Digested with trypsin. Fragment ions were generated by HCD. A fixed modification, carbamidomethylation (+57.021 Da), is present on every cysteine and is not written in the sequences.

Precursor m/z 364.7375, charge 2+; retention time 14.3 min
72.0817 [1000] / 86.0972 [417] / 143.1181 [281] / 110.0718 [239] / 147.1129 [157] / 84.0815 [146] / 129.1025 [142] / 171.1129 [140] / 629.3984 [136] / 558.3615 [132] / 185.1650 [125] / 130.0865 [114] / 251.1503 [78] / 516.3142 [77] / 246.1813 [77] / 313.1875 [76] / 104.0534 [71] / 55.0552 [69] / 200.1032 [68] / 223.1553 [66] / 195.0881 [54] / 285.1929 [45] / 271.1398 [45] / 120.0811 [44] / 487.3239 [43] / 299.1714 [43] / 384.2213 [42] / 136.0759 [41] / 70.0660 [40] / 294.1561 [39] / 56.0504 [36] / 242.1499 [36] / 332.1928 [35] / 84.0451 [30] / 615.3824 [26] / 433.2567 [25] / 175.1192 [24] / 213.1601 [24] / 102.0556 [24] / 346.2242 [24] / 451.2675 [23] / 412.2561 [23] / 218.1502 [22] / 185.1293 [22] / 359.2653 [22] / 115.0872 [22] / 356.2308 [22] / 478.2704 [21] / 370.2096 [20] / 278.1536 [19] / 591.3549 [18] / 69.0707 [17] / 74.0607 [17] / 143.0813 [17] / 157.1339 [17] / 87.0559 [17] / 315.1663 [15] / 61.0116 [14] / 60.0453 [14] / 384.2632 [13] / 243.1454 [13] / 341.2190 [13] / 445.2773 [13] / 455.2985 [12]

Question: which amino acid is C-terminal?
Lysine, symbol K.

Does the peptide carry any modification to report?
No, none.

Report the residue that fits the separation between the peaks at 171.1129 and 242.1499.
Spacing 71.0370 -> alanine (A), residue mass 71.0371.

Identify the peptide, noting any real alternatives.
VAAGALVK
Chance of being right: 99%
Not ruled out: none in contention

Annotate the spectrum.
147.1129 (y1), 246.1813 (y2), 359.2653 (y3), 487.3239 (y5), 558.3615 (y6), 629.3984 (y7), 171.1129 (b2), 242.1499 (b3), 299.1714 (b4), 370.2096 (b5), 129.1025 (y1-H2O), 130.0865 (y1-NH3), 143.1181 (a2), 115.0872 (AA-CO internal), 143.0813 (AA internal), 157.1339 (AL-CO internal), 185.1293 (AL internal), 185.1650 (LV-CO internal), 200.1032 (AAG internal), 213.1601 (LV internal), 271.1398 (AAGA internal), 313.1875 (AGAL internal), 341.2190 (GALV internal), 72.0817 (immonium V), 84.0815 (immonium K-NH3), 86.0972 (immonium L/I)

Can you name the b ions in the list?
b2, b3, b4 and b5.

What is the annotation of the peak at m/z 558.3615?
Ion y6 is the peak at m/z 558.3615: the last 6 residues (AGALVK), charge 1+.